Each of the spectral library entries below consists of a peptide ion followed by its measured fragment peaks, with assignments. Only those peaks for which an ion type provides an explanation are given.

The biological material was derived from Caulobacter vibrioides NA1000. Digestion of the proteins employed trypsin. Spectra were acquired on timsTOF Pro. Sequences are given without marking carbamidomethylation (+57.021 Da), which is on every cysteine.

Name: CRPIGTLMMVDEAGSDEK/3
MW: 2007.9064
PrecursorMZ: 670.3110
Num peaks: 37
258.142 6 y2-H2O
276.155 7 y2
300.112 6 b2-NH3
316.115 6 internal-DEA
317.138 5 b2
331.125 4 internal-AGSD
343.176 8 b6++
346.143 6 internal-MVD
391.183 8 y3
399.717 6 b7++
477.185 7 internal-MMVD
478.214 9 y4
517.225 8 y5-H2O
527.278 9 b4
535.236 29 y5
584.295 10 b5
588.261 6 y6-H2O
606.272 44 y6
657.350 8 a6
667.333 43 b6-H2O
685.345 68 b6
717.305 9 y7-H2O
735.317 33 y7
770.435 32 a7
780.419 11 b7-H2O
798.430 94 b7
832.331 11 y8-H2O
850.344 100 y8
901.474 12 a8
911.463 7 b8-H2O
929.470 82 b8
931.396 4 y9-H2O
949.413 46 y9
1032.513 13 a9
1060.508 37 b9
1080.454 35 y10
1211.489 12 y11
Assignment confidence: 99%

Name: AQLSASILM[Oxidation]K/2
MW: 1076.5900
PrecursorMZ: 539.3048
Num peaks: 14
276.134 12 y2-H2O
294.147 12 y2
313.191 16 b3
407.226 28 y3
495.279 24 y9-NH3++
530.295 11 precursor-H2O++
607.348 8 y5
660.371 10 y6-H2O
678.380 60 y6
701.422 37 y7-CH4SO
765.414 26 y7
814.504 44 y8-CH4SO
860.484 8 y8-H2O
878.505 100 y8
Assignment confidence: 99%